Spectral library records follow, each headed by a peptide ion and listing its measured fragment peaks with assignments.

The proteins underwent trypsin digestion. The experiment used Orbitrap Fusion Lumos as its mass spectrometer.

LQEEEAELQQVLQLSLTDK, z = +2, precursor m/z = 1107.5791
(101.071,13) Q immonium
(102.055,10) E immonium
(129.102,9) y1-H2O
(131.118,40)
(147.112,14) y1
(178.189,13)
(201.086,20) internal EA
(201.123,10) internal LS
(208.096,9)
(225.123,34) b2-NH3
(240.098,11) internal QE-H2O
(241.081,41) internal EE-H2O
(242.150,100) b2
(257.124,11) internal QQ
(258.108,28) internal QE
(259.092,29) internal EE
(262.139,31) y2
(312.120,12) internal EEA-H2O
(326.171,10)
(330.129,15) internal EEA
(339.163,20)
(341.218,13) internal QVL
(353.182,18) b3-H2O
(354.165,11) b3-NH3
(363.186,51) y3
(370.123,28) internal EEE-H2O
(370.209,17) internal LQQ
(371.190,45) b3
(387.151,20) internal QEE
(388.136,16) internal EEE
(424.256,13)
(425.197,9)
(441.163,27)
(452.250,26)
(469.277,18) internal LQQV
(476.269,26) y4
(483.210,9) b4-NH3
(499.169,15)
(500.236,21) b4
(563.303,98) y5
(565.333,9)
(570.208,15)
(572.260,9)
(580.311,14)
(588.217,16)
(598.324,9)
(629.280,12) b5
(676.388,67) y6
(683.288,9) b6-NH3
(693.395,14) y12²⁺
(700.310,24) b6
(710.425,9)
(787.423,31) y7-NH3
(804.443,54) y7
(829.361,23) b7
(917.528,80) y8
(1016.597,47) y9
(1127.644,13) y10-NH3
(1144.651,31) y10
(1255.692,39) y11-NH3
(1272.710,47) y11
(1385.795,47) y12
(1514.845,32) y13
(1586.870,14)
Certainty: very strong

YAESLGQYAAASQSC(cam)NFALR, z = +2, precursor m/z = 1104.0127
(110.071,10)
(136.075,29) Y immonium
(175.119,24) y1
(186.087,7) internal GQ
(199.071,6)
(201.087,7) internal AE
(201.123,7) internal SL
(207.112,23) a2
(235.107,34) b2
(258.142,6) internal SLG
(270.108,8) internal AES-H2O
(275.174,6)
(288.117,8) internal AES
(288.202,6) y2
(292.129,5) internal QY
(299.170,8) internal LGQ
(303.170,5)
(312.154,6)
(334.187,46)
(346.178,7)
(349.148,6) internal GQY
(359.239,9) y3
(364.147,12) b3
(383.190,5)
(405.261,10)
(417.217,7)
(420.186,5) internal GQYA
(432.210,7)
(433.173,10) b4-H2O
(433.256,33)
(451.181,10) b4
(506.311,7) y4
(514.232,7)
(517.241,8)
(532.324,21)
(536.271,7) a5
(564.266,5) b5
(585.269,9)
(604.270,6)
(620.358,5)
(660.295,5)
(663.363,5)
(731.336,6) b7-H2O
(749.345,6) b7
(780.381,11) y6
(867.411,30) y7
(978.447,7) y8-NH3
(995.469,18) y8
(1004.536,11)
(1019.505,6)
(1082.501,74) y9
(1091.573,9)
(1118.577,5)
(1153.538,75) y10
(1187.589,5)
(1205.591,5)
(1224.576,97) y11
(1295.614,100) y12
(1458.679,61) y13
(1460.669,9)
(1569.719,6) y14-NH3
(1586.738,16) y14
(1626.726,7) y15-NH3
(1643.752,58) y15
Certainty: very strong

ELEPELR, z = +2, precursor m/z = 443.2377
(102.055,19) a1
(120.080,2)
(129.065,2)
(141.066,3)
(158.092,2) y1-NH3
(170.117,1)
(175.119,13) y1
(181.096,2)
(187.144,1)
(197.128,31)
(199.107,2) internal EP-CO
(199.180,1)
(209.092,3) internal EP-H2O
(215.138,30) a2
(218.655,1)
(225.123,9) b2-H2O
(227.103,4) internal EP
(243.133,6) b2
(267.181,1)
(271.176,3) y2-NH3
(288.202,30) y2
(338.133,3)
(340.186,1) internal LEP
(354.165,1) b3-H2O
(399.233,4) y3-H2O
(417.244,12) y3
(496.292,1)
(497.271,5) y4-NH3
(514.297,100) y4
(553.315,3)
(625.327,12) y5-H2O
(643.339,19) y5
(756.422,2) y6
Certainty: very strong

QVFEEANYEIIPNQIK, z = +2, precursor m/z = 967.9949
(101.071,3) a1
(120.081,19) F immonium
(147.113,2) y1
(155.118,3)
(182.128,6)
(183.112,14)
(200.139,28) a2
(210.123,8) b2-H2O
(211.106,2) b2-NH3
(212.102,7) internal PN
(228.134,13) b2
(229.129,3)
(241.082,2) internal EE-H2O
(249.123,4) internal FE-CO
(259.091,5) internal EE
(260.197,3) y2
(277.116,21) internal FE
(293.112,3) internal YE
(312.165,3)
(330.129,2) internal EEA
(340.161,38) internal PNQ
(357.191,3) b3-H2O
(358.175,9) b3-NH3
(370.244,3) y3-H2O
(371.228,5) y3-NH3
(375.201,5) b3
(388.253,4) y3
(406.156,16)
(408.220,2)
(425.249,5)
(453.244,19) internal IPNQ
(477.193,3) internal FEEA
(478.190,3) internal EANY
(486.232,4) b4-H2O
(487.218,5) b4-NH3
(502.299,6) y4
(504.243,2) b4
(520.238,3) internal NYEI
(566.331,3)
(581.337,3)
(582.323,12) y5-NH3
(589.225,2)
(590.209,2)
(591.269,2)
(599.350,100) y5
(607.233,3)
(615.276,4) b5-H2O
(616.263,4) b5-NH3
(686.319,2) b6-H2O
(687.305,3) b6-NH3
(712.433,18) y6
(736.280,2)
(800.345,5)
(825.519,6) y7
(841.419,2)
(924.453,11)
(954.561,8) y8
(964.396,5) b8-NH3
(1092.459,8) b9-H2O
(1117.627,7) y9
(1205.543,5) b10-H2O
(1231.665,6) y10
(1302.703,6) y11
(1318.634,4) b11-H2O
Certainty: very strong

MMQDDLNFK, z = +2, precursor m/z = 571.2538
(101.071,16) Q immonium
(104.053,68) M immonium
(120.081,45) F immonium
(129.102,14) y1-H2O
(130.086,7) y1-NH3
(142.068,23)
(147.113,18) y1
(157.133,25)
(185.128,7)
(187.090,100)
(190.072,18)
(235.093,75) a2
(239.114,11)
(251.121,6)
(255.145,6)
(258.144,6)
(260.106,11) internal MQ
(263.088,16) b2
(272.069,11)
(275.170,6)
(279.115,7)
(294.181,30) y2
(332.193,18)
(343.106,7)
(352.198,7)
(359.118,9) internal QDD
(381.167,9)
(391.197,15) y3-NH3
(408.223,39) y3
(427.181,9)
(455.177,6)
(479.261,41)
(521.307,27) y4
(528.325,12)
(536.319,6)
(569.220,9)
(586.247,8)
(610.301,36)
(625.287,20)
(636.334,28) y5
(643.354,7)
(650.364,6)
(694.328,7)
(716.289,9)
(717.305,7)
(728.340,6)
(734.331,5) y6-NH3
(740.367,6)
(751.361,63) y6
(756.326,15)
(757.380,29)
(764.405,12)
(827.398,6)
(845.368,6)
(855.396,9)
(856.434,8)
(861.410,50) y7-H2O
(862.394,72) y7-NH3
(878.448,14)
(879.420,80) y7
(963.470,5)
(975.425,10)
(993.432,9) y8-NH3
(1010.459,47) y8
Certainty: very strong

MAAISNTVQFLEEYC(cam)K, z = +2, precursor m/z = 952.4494
(104.053,5) M immonium
(120.081,4) F immonium
(129.102,3) y1-H2O
(130.069,4)
(133.043,3) C(cam) immonium
(136.076,8) Y immonium
(147.113,5) y1
(157.133,13) internal AI-CO
(175.090,25) a2
(181.096,3)
(185.128,4) internal AI
(191.118,4)
(201.123,4) internal IS
(202.082,4) internal SN
(203.085,59) b2
(216.098,4) internal NT
(219.112,6)
(228.134,3) internal VQ
(259.094,4) internal EE
(272.107,4)
(272.159,4) internal AIS
(274.122,100) b3
(277.114,4)
(285.119,9) internal SNT-H2O
(289.133,4) y2-H2O
(290.116,6) y2-NH3
(303.129,9) internal SNT
(307.143,28) y2
(324.102,6) internal YC(cam)
(332.197,5)
(357.174,3)
(359.211,13) a4
(361.154,4)
(372.182,7)
(384.185,7)
(387.207,4) b4
(389.215,5) internal QFL
(470.205,23) y3
(501.237,3)
(518.262,3) internal QFLE
(519.245,4) internal FLEE
(581.237,7) y4-H2O
(599.248,23) y4
(630.278,4)
(647.299,3)
(654.304,3)
(660.304,3)
(671.313,3) b7-H2O
(680.334,4)
(682.339,5)
(700.362,15)
(710.278,6) y5-H2O
(728.289,23) y5
(841.374,22) y6
(988.442,25) y7
(1021.520,3)
(1098.494,4) y8-H2O
(1099.477,18) y8-NH3
(1116.502,16) y8
(1215.571,13) y9
(1316.613,5) y10
(1430.662,8) y11
(1500.657,6) y12-NH3
(1517.692,21) y12
Certainty: very strong